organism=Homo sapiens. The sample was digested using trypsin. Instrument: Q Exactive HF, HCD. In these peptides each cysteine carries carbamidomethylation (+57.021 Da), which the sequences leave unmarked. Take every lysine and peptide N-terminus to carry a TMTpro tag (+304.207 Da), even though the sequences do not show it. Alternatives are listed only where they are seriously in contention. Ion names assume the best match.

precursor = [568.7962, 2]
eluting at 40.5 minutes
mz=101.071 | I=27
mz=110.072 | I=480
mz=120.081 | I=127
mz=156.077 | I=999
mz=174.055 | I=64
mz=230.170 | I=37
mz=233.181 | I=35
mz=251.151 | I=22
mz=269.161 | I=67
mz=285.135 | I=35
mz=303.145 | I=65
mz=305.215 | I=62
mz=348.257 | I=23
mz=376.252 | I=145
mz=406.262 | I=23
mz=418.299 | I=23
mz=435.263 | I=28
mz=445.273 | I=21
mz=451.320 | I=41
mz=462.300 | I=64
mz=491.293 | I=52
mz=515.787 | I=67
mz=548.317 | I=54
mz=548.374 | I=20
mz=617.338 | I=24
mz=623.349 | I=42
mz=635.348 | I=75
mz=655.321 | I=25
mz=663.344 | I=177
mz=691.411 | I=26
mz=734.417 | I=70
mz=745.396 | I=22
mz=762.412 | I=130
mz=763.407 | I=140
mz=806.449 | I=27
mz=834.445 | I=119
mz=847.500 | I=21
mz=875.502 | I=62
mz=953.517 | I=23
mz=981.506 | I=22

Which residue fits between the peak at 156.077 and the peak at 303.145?
The step is 147.068; phenylalanine (F) has residue mass 147.068 and matches it.

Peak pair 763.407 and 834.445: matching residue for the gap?
The gap amounts to 71.038; the matching residue is alanine (A) at residue mass 71.037.

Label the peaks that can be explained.
156.077: y1; 303.145: y2; 491.293: b1; 548.317: b2; 635.348: b3; 763.407: b4; 834.445: b5; 981.506: b6; 285.135: y2-H2O; 617.338: b3-H2O; 745.396: b4-H2O; 806.449: a5; 953.517: a6; 101.071: Imm-Q; 110.072: Imm-H; 120.081: Imm-F; 305.215: intact tag

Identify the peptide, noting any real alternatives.
WGSQAFH 0.99

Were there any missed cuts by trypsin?
None were missed.